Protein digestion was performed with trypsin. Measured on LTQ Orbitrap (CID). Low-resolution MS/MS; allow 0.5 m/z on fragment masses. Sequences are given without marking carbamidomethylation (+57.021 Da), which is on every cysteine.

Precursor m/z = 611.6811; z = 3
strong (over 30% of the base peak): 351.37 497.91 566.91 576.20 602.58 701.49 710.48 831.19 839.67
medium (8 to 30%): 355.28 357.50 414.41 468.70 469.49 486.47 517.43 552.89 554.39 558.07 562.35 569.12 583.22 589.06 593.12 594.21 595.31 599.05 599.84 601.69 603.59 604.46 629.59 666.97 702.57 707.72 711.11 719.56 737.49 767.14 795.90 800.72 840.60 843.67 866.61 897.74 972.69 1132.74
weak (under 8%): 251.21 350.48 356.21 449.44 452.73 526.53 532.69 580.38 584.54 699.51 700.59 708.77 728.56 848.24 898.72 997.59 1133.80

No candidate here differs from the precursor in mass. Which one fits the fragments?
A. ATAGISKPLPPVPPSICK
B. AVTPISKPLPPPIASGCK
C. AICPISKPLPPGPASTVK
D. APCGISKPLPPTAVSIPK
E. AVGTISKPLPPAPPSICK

It is A, ATAGISKPLPPVPPSICK.

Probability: 99%
Matched peaks: 497.91: y9^2+; 701.49: y6; 351.37: y6^2+; 566.91: b12^2+; 839.67: b9; 831.19: y16^2+; 710.48: y13^2+; 1132.74: b12; 897.74: y8; 558.07: b12-H2O^2+; 795.90: y15^2+; 666.97: y12^2+; 517.43: b11^2+; 554.39: y10^2+; 840.60: b9 M+1; 414.41: b5; 767.14: y14^2+; 800.72: y7; 629.59: b7; 702.57: y6 M+1; 707.72: b15^2+; 449.44: y8^2+; 1133.80: b12 M+1; 898.72: y8 M+1